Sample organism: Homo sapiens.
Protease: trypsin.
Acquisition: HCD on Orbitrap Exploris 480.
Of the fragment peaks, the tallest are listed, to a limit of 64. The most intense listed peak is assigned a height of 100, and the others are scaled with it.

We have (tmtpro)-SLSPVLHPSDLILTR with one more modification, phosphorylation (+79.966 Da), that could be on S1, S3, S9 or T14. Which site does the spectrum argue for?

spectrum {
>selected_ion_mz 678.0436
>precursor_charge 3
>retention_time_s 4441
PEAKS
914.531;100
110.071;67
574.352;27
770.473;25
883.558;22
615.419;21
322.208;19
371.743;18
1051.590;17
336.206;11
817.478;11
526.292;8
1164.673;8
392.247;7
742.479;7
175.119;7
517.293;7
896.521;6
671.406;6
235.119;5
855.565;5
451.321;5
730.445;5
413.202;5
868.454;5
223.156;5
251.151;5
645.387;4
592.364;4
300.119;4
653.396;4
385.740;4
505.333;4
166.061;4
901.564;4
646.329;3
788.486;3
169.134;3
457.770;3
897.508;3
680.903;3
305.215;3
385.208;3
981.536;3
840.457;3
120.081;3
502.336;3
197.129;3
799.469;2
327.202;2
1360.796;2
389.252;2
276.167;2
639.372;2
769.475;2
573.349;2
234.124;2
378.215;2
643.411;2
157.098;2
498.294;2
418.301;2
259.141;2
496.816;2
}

Agreement with b1 at 392.247 and b2 at 505.333 is found for S3 but not for S1. The ion evidence from y7 at 817.478, y8 at 914.531 and y9 at 1051.590 matches a modified S3 and not a modification on S9. The fragment evidence, y5 at 615.419, y8 at 914.531 and y9 at 1051.590, agrees with S3 but not with T14. It is on S3, making the peptide (tmtpro)-SLS(ph)PVLHPSDLILTR.

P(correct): 0.99
Peak labels: 175.119 -> y1 | 276.167 -> y2 | 389.252 -> y3 | 502.336 -> y4 | 615.419 -> y5 | 730.445 -> y6 | 817.478 -> y7 | 914.531 -> y8 | 457.770 -> y8^2 | 1051.590 -> y9 | 1164.673 -> y10 | 1360.796 -> y12 | 680.903 -> y12^2 | 392.247 -> b1 | 505.333 -> b2 | 868.454 -> b5 | 981.536 -> b6 | 259.141 -> y2-NH3 | 799.469 -> y7-H2O | 896.521 -> y8-H2O | 897.508 -> y8-NH3 | 517.293 -> y9-H2O^2 | 574.352 -> b3-H3PO4 | 671.406 -> b4-H3PO4 | 770.473 -> b5-H3PO4 | 883.558 -> b6-H3PO4 | 840.457 -> a5 | 645.387 -> precursor-H3PO4^3 | 169.134 -> int(PV-CO) | 197.129 -> int(PV) | 223.156 -> int(LH-CO) | 235.119 -> int(HP) | 251.151 -> int(LH) | 300.119 -> int(PSD) | 413.202 -> int(PSDL) | 639.372 -> int(PSDLIL) | 110.071 -> imm. H | 305.215 -> whole tag